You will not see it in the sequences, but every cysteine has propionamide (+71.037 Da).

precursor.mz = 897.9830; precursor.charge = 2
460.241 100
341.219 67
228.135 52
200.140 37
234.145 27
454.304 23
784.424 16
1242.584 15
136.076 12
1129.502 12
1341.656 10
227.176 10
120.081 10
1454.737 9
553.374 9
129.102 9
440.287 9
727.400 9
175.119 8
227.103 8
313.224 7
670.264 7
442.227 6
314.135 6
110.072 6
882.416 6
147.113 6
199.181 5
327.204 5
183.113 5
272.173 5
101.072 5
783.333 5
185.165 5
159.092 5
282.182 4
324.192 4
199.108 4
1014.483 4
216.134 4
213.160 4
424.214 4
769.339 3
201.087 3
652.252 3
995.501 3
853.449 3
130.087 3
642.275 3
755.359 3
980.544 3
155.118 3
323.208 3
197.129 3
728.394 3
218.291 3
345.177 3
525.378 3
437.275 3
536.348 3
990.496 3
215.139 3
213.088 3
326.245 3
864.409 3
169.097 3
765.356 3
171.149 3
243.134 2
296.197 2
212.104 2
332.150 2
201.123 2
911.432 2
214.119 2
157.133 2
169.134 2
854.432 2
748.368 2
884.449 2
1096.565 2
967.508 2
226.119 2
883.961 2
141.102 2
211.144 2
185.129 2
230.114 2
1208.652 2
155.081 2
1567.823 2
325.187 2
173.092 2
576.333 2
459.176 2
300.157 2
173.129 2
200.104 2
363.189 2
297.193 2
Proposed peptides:
1) NLILVIDDDGPGIPESK, secure, 99%
Mass error: +5.8 ppm
Bond coverage: 12 of 16
Identified fragments:
- y1-H2O, 129.102
- y1-NH3, 130.087
- y1, 147.113
- GP internal, 155.081
- LV-CO internal, 185.165
- PE-CO internal, 199.108
- LI-CO internal, 199.181
- a2, 200.140
- IP internal, 211.144
- GPG internal, 212.104
- LV internal, 213.160
- y2-H2O, 216.134
- PE internal, 227.103
- LI internal, 227.176
- b2, 228.135
- y2, 234.145
- a3, 313.224
- PES internal, 314.135
- b3-H2O, 323.208
- b3-NH3, 324.192
- GPGI internal, 325.187
- ILV internal, 326.245
- b3, 341.219
- y3-H2O, 345.177
- y3, 363.189
- b4-NH3, 437.275
- y4-H2O, 442.227
- b4, 454.304
- IDDD internal, 459.176
- y4, 460.241
- a5, 525.378
- b5-NH3, 536.348
- b5, 553.374
- y7, 727.400
- y8, 784.424
- y9-NH3, 882.416
- y10, 1014.483
- y11, 1129.502
- y12, 1242.584
- y13, 1341.656
- y14, 1454.737
- y15, 1567.823

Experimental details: The proteins were cleaved with trypsin. Measured on Q Exactive.